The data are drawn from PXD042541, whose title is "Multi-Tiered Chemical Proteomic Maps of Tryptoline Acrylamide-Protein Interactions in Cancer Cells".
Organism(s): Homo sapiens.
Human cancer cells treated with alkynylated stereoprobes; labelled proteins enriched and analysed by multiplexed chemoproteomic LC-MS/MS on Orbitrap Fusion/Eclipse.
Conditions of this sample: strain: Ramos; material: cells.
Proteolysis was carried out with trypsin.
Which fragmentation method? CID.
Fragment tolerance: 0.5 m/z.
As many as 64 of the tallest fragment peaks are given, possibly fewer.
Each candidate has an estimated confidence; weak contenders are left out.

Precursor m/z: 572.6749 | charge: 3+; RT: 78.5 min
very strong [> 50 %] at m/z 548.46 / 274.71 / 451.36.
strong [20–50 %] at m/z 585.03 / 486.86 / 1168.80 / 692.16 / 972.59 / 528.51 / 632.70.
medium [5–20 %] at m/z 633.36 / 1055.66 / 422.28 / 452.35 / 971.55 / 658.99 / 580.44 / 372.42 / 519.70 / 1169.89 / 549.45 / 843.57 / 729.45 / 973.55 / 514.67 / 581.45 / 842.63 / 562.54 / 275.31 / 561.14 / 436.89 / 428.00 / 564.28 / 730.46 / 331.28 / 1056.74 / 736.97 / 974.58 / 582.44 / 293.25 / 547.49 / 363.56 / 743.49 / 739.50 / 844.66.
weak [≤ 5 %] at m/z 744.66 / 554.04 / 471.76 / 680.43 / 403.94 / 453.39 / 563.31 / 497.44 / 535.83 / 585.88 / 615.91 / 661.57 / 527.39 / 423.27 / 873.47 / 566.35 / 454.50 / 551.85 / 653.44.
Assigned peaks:
451.36: y1
548.46: y2
274.71: y2++
661.57: y3
331.28: y3++
736.97: y10++
843.57: b7
422.28: b7++
471.76: b8++
1055.66: b9
528.51: b9++
1168.80: b10
585.03: b10++
633.36: b11++
547.49: y7-H2O++
452.35: y1 13C
549.45: y2 13C
844.66: b7 13C
1056.74: b9 13C
1169.89: b10 13C
Proposed sequence: NEFTITHVLIPK(+304.21) 95%
Mods: a TMTpro tag on K12; Elemental formula: C74[13C]7H131N17[15N]2O21; Calculated monoisotopic mass: 1714.9942 Da; Error: +5.0 ppm; Matched intensity: 55%; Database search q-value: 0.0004; Measured neutral mass: 1715.003 Da